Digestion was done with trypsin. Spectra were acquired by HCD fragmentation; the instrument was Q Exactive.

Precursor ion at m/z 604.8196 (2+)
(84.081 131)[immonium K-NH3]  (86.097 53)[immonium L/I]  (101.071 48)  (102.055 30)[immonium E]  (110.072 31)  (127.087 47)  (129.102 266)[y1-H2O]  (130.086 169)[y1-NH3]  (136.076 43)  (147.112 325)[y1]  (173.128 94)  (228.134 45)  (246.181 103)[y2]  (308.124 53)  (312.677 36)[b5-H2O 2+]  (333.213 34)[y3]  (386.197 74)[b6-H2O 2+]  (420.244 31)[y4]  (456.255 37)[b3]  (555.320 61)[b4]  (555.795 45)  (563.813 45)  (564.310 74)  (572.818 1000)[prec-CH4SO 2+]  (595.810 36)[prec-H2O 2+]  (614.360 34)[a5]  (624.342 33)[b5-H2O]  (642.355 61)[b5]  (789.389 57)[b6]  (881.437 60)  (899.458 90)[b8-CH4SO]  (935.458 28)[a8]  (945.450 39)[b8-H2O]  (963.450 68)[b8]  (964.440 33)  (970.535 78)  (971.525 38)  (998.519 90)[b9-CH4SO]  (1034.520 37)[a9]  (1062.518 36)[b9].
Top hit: (+57.02)-RIEVSM(+15.99)SSVK - 0.55; alternatively RIE(+57.02)VSM(+15.99)SSVK - 0.15
Same sequence; the site is what is uncertain.
Precursor neutral mass: 1207.625 Da